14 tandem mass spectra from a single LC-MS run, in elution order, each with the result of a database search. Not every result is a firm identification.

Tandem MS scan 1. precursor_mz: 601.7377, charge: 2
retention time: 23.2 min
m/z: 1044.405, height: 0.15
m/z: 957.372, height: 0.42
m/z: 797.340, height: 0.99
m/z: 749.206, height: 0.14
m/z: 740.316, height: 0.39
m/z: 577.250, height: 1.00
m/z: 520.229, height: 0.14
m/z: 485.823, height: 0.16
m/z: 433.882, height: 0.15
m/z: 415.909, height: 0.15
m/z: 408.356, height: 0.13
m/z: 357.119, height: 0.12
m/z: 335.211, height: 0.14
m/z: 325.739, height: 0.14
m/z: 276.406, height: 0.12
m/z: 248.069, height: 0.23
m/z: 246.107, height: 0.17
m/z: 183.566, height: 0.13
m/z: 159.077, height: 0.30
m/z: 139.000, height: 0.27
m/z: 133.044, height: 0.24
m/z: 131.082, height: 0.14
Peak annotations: a2 (131.082) | Imm-C(cam) (133.044) | b2 (159.077) | b3 (246.107) | SC[+57.0215] internal (248.069) | y4 (520.229) | y5 (577.250) | y6 (740.316) | y7 (797.340) | y8 (957.372) | y9 (1044.405)
Top hit: TGSC[+57.0215]GYGANC[+57.0215]R (prob. 99%)

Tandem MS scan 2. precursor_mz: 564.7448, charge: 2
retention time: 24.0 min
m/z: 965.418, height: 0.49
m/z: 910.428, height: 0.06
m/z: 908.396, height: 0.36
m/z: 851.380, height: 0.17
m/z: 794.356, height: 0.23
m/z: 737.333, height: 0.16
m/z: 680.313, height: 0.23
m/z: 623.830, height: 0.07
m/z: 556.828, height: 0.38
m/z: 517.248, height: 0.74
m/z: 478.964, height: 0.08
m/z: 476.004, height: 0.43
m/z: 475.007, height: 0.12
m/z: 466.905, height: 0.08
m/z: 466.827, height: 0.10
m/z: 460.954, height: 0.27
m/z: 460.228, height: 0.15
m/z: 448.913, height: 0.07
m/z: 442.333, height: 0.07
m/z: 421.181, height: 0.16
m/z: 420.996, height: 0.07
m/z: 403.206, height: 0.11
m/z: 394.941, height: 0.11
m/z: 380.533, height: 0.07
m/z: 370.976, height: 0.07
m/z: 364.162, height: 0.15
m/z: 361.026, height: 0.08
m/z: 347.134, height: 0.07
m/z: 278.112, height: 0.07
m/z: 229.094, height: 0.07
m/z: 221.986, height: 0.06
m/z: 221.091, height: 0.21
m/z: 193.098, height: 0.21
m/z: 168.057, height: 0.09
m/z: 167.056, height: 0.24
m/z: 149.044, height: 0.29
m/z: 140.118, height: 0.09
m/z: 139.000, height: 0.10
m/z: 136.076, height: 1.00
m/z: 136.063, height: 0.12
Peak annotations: Imm-Y (136.076) | a2 (193.098) | b2 (221.091) | GGGG internal (229.094) | b3 (278.112) | y5 (403.206) | y6 (460.228) | y7 (517.248) | y8 (680.313) | y9 (737.333) | y10 (794.356) | y11 (851.380) | y12 (908.396) | y13 (965.418)
Top hit: YGGGGGYGGGGGGR (prob. 99%)

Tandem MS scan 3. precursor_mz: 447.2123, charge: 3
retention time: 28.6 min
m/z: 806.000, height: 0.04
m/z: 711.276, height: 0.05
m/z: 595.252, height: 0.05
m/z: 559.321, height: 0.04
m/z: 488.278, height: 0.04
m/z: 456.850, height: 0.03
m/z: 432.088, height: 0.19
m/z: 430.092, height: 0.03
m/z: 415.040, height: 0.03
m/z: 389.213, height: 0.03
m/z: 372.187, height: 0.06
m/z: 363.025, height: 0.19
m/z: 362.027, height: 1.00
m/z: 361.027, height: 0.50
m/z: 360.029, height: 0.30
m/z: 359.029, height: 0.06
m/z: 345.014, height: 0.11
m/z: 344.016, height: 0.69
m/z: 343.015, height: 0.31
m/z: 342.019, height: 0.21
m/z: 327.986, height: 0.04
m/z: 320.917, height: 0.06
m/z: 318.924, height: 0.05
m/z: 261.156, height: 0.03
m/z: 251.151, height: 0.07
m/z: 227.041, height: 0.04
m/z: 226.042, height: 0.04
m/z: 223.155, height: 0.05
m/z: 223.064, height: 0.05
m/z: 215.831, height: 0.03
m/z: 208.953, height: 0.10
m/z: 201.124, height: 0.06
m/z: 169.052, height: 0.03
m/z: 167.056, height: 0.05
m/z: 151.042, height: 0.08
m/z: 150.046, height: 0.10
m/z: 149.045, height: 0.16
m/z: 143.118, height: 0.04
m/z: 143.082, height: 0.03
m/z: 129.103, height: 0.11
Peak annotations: y1-18 (129.103) | a2 (223.155) | b2 (251.151) | y2 (261.156) | y3-17 (372.187) | y3 (389.213) | y4 (488.278) | y5 (559.321) | b6 (595.252)
Top hit: HLGGDDDAAVQNK (prob. 90%)

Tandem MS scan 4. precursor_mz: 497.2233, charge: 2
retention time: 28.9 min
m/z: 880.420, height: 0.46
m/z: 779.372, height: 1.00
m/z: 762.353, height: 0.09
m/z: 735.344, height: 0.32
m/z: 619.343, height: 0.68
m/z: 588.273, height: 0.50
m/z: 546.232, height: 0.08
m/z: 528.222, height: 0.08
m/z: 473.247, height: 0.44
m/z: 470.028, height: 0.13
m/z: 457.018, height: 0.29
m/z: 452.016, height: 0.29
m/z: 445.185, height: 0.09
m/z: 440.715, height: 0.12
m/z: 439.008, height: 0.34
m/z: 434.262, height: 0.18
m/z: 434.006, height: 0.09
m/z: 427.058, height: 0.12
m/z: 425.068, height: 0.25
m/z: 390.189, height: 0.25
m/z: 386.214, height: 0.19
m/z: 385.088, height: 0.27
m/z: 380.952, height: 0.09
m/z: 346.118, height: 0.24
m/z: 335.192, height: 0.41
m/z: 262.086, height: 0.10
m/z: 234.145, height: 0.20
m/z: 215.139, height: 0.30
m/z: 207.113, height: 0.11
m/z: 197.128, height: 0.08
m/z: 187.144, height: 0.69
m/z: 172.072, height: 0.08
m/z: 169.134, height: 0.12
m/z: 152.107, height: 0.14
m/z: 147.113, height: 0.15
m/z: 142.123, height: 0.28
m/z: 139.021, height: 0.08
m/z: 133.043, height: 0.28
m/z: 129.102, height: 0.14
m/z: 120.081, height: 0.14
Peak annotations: y1-18 (129.102) | y1 (147.113) | b2 (172.072) | b4 (445.185) | y5 (735.344)
Top hit: NGSWESWK (prob. 65%); something unlisted (prob. 35%)

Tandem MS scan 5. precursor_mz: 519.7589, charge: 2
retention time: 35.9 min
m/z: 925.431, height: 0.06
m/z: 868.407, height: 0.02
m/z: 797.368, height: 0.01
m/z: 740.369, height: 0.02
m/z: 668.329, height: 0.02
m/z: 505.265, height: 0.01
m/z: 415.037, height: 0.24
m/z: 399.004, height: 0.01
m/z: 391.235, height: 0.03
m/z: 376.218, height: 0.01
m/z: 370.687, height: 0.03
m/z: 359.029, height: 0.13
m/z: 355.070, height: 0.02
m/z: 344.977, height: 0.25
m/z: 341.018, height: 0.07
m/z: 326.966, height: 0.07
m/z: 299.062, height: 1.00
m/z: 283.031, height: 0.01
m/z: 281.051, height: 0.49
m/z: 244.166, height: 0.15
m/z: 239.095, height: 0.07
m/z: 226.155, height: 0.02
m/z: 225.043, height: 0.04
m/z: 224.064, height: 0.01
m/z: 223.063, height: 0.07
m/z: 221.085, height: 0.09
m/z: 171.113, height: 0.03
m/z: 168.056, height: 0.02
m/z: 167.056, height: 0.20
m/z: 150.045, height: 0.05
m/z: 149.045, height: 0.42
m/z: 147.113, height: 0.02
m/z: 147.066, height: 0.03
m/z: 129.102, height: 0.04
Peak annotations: y1-18 (129.102) | y1 (147.113) | b2 (171.113) | y3 (376.218) | y4 (505.265) | y5 (668.329) | y6 (797.368) | y7 (868.407) | y8 (925.431)
Top hit: IGAEYETQK (prob. 90%)

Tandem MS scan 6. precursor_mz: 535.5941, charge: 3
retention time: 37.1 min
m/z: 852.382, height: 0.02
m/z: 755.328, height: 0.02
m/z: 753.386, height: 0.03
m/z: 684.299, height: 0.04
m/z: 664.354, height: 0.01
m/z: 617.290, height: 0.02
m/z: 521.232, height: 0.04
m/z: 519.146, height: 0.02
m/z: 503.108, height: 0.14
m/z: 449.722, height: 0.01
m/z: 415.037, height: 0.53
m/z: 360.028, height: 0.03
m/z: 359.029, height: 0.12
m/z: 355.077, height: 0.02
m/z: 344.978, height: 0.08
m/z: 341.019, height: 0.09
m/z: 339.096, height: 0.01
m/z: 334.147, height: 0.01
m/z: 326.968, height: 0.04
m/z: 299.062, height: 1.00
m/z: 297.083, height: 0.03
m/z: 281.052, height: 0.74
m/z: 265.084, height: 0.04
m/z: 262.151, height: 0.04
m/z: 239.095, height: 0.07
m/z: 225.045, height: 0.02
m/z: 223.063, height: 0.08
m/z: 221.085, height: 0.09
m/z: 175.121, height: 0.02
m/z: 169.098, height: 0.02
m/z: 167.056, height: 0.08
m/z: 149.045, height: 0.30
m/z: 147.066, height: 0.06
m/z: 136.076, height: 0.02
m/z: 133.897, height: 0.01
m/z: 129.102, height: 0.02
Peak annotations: Imm-Y (136.076) | y1 (175.121) | y2 (262.151) | y5 (521.232) | b7-18 (664.354) | y6 (684.299) | b8 (753.386) | y7 (755.328) | y8 (852.382)
Top hit: KPSNPASAPAYGSDSR (prob. 90%)

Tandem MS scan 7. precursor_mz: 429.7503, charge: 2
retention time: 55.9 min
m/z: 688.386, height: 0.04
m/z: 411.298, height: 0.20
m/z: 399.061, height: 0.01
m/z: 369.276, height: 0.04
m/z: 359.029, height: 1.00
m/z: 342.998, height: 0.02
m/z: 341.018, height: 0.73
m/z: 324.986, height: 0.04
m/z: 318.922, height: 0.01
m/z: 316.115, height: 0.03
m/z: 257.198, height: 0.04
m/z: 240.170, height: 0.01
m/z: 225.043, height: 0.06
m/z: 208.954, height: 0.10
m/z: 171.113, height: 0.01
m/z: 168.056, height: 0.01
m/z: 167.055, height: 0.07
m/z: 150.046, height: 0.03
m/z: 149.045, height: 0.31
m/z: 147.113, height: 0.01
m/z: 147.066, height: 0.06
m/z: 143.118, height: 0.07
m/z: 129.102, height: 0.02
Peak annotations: no ion series assigned
Top hit: no peptide assigned

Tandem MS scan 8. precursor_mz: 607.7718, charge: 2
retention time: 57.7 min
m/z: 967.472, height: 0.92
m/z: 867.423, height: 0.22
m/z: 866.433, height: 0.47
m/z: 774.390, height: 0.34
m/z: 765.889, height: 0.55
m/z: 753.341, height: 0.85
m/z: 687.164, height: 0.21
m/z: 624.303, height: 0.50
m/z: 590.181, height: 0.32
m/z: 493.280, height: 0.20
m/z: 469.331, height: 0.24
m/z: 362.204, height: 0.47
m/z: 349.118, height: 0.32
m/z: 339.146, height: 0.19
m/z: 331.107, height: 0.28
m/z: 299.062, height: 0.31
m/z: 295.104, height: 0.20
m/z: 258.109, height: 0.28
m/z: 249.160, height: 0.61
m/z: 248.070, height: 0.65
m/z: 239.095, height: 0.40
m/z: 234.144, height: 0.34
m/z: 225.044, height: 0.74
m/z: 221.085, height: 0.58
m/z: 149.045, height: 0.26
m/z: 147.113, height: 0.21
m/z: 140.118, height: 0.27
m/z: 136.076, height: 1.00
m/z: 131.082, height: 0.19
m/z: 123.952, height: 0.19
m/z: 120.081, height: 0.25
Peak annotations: Imm-F (120.081) | y1 (147.113) | y2 (234.144) | b2 (248.070) | b3-18 (331.107) | b3 (349.118) | y4 (362.204) | y6 (624.303) | y7 (753.341) | y8 (866.433) | y9 (967.472)
Top hit: SC[+57.0215]TLEFDGASK (prob. 99%)

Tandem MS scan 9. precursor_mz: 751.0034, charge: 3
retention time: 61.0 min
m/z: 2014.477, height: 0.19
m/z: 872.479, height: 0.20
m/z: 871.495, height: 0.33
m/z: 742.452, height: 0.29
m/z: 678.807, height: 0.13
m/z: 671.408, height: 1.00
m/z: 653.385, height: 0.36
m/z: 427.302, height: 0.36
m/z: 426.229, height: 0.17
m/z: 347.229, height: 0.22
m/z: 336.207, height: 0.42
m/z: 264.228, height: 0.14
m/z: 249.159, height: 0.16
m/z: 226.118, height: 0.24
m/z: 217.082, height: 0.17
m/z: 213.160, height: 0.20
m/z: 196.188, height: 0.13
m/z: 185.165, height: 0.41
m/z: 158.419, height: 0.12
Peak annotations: a2 (185.165) | b2 (213.160) | DT internal (217.082) | PQ internal (226.118) | y6(2+) (336.207) | y3 (347.229) | y6-18 (653.385) | y6 (671.408) | y7 (742.452) | y8 (871.495)
Top hit: IVNDDTM[+15.9949]DEDSEEAPQVTVK (prob. 90%)

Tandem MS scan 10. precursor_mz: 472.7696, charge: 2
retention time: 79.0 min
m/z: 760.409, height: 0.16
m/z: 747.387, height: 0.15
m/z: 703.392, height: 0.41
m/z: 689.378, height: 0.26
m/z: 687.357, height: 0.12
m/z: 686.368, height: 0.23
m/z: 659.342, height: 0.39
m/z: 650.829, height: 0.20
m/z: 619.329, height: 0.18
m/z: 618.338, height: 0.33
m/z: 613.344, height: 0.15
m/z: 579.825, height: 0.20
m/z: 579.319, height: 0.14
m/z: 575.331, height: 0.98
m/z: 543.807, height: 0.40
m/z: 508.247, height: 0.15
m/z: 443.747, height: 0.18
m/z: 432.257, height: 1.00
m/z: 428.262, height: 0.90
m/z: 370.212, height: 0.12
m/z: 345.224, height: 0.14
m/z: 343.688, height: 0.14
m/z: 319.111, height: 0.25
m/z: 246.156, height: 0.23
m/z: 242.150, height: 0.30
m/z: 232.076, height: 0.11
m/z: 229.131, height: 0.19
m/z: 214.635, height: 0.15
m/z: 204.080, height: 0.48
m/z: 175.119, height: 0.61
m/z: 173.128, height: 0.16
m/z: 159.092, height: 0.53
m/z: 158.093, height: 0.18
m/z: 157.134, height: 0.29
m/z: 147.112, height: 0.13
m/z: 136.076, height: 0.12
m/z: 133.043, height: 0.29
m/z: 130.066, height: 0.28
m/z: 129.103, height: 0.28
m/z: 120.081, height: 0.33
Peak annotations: no ion series assigned
Top hit: no peptide assigned

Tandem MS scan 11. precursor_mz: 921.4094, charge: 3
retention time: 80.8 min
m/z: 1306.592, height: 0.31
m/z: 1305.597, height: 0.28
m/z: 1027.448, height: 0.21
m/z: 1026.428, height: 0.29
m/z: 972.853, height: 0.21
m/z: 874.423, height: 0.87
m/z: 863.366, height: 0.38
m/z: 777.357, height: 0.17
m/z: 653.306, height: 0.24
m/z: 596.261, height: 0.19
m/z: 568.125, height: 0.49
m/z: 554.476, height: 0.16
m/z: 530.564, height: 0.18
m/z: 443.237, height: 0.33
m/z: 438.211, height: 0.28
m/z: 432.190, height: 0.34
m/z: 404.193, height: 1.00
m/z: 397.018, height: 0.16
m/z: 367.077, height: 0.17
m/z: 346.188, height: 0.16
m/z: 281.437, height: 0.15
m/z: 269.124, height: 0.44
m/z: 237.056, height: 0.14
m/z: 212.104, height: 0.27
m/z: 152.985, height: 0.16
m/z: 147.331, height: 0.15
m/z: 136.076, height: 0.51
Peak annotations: no ion series assigned
Top hit: none found

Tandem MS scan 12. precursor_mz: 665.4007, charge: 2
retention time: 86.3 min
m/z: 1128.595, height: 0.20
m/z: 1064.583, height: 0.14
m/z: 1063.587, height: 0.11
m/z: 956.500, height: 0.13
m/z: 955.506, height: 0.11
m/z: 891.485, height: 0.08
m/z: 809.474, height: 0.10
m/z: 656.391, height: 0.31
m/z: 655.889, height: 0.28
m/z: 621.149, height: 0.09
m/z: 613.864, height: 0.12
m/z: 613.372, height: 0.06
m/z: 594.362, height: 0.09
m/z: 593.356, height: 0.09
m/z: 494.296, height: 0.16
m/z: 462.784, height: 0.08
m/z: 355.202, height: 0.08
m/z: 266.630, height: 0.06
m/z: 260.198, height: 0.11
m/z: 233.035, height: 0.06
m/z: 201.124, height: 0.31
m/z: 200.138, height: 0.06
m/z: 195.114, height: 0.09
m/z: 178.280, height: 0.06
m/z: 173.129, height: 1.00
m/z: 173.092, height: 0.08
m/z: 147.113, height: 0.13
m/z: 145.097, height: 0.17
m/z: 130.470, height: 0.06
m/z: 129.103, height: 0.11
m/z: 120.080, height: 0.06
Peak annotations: no ion series assigned
Top hit: none found

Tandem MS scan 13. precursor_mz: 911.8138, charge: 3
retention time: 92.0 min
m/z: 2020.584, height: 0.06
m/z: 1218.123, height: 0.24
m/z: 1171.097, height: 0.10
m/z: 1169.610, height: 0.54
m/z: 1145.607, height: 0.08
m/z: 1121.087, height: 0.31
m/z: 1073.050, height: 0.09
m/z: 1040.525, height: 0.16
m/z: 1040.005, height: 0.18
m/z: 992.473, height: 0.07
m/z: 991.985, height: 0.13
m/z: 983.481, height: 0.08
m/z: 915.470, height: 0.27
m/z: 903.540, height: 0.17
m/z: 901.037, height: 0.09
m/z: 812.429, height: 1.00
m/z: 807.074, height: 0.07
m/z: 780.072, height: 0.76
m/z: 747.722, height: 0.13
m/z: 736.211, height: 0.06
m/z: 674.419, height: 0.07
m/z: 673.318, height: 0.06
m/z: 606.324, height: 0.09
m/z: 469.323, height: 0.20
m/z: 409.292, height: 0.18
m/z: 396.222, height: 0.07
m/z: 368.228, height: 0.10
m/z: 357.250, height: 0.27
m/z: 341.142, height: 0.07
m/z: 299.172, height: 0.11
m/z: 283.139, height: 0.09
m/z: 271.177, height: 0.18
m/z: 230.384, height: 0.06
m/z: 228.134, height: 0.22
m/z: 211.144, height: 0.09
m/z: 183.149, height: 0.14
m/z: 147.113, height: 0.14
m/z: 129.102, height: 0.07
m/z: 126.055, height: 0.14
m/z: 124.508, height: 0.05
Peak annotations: y1-18 (129.102) | y1 (147.113) | b3 (228.134) | a4 (271.177) | GGAP internal (283.139) | b4 (299.172) | y3 (357.250) | a5 (368.228) | b5 (396.222) | y6 (674.419) | y17(2+) (915.470) | y22(2+) (1121.087) | y23(2+) (1169.610) | y24(2+) (1218.123)
Top hit: IGGAPPPSGGLPGTLNSDEARDFGLPLK (prob. 90%)

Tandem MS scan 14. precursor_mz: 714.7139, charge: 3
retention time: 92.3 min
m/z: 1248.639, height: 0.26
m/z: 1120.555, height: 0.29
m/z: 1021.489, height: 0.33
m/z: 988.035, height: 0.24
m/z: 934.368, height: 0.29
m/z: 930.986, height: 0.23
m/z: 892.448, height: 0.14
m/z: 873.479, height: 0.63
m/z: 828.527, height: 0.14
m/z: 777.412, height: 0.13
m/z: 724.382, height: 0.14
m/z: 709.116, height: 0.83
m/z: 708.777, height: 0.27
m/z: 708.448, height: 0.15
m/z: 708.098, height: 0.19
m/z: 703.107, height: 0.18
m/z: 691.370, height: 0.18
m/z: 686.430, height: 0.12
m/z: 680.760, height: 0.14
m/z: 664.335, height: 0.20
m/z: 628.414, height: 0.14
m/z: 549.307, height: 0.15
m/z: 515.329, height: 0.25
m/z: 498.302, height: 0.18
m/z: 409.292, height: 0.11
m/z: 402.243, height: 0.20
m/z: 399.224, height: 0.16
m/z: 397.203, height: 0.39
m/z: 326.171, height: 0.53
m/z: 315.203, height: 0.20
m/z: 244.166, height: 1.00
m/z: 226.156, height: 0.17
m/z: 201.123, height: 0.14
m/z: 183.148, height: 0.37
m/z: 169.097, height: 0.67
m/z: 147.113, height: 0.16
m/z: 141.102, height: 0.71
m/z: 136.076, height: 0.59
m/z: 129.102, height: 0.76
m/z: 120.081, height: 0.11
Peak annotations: y1-18 (129.102) | Imm-Y (136.076) | a2 (141.102) | y1 (147.113) | b2 (169.097) | y2-18 (226.156) | y2 (244.166) | y3 (315.203) | PID internal (326.171) | b4 (397.203) | PSTL internal (399.224) | y5 (549.307) | y6 (664.335) | y7 (777.412) | y16(2+) (873.479) | y8 (892.448) | y17(2+) (930.986) | y9 (1021.489) | y10 (1120.555) | y11 (1248.639)
Top hit: APIDPSTLVKVEDIDAYAPK (prob. 99%)

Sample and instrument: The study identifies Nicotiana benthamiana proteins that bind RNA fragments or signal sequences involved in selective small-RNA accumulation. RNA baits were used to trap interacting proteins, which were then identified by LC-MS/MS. Sample conditions: organism: Nicotiana benthamiana. The sample was digested using trypsin. MS/MS on Orbitrap Exploris 480, fragmentation by HCD.